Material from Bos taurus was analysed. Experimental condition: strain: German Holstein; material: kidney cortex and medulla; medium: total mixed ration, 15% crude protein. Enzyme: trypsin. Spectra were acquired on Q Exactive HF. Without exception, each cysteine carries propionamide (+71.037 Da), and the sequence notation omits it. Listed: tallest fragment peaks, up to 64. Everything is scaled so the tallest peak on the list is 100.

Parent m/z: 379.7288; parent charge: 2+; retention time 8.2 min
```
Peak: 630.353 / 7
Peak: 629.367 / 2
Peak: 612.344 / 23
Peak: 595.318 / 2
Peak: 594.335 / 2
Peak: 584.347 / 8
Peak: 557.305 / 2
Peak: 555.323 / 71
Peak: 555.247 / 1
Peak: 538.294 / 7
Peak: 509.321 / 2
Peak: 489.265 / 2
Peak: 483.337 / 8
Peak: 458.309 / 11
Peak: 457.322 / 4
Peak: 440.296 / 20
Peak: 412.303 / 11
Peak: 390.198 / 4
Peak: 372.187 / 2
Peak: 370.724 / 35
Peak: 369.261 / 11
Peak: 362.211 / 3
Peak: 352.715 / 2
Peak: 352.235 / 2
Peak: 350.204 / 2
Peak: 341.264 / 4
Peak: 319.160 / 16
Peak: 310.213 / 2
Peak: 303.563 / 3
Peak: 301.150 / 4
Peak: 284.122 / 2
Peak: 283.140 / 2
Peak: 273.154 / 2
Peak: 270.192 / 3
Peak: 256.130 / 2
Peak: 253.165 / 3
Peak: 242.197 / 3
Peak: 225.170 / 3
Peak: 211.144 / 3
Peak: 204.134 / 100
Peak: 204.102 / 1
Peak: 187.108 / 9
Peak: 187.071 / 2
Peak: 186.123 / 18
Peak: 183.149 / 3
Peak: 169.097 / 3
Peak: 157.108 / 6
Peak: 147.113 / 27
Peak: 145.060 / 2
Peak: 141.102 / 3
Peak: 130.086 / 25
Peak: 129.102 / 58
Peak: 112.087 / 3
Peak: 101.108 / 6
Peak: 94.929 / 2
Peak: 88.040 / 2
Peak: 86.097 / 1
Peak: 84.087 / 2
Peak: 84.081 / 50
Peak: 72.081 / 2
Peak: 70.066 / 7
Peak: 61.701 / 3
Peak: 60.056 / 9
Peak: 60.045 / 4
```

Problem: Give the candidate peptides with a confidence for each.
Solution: {"RIVAN[Deamidated]GK": "99%"}

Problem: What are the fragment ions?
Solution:
mz,ion
147.113,y1
204.134,y2
319.160,y3
390.198,y4
489.265,y5
270.192,b2
369.261,b3
440.296,b4
555.323,b5
612.344,b6
129.102,y1-H2O
130.086,y1-NH3
186.123,y2-H2O
187.108,y2-NH3
301.150,y3-H2O
372.187,y4-H2O
253.165,b2-NH3
352.235,b3-NH3
538.294,b5-NH3
594.335,b6-H2O
595.318,b6-NH3
242.197,a2
341.264,a3
412.303,a4
584.347,a6
370.724,p-H2O++
187.071,internal-AN[Deamidated]
72.081,imm V
84.081,imm K-NH3
86.097,imm L/I
101.108,imm K
112.087,imm R-NH3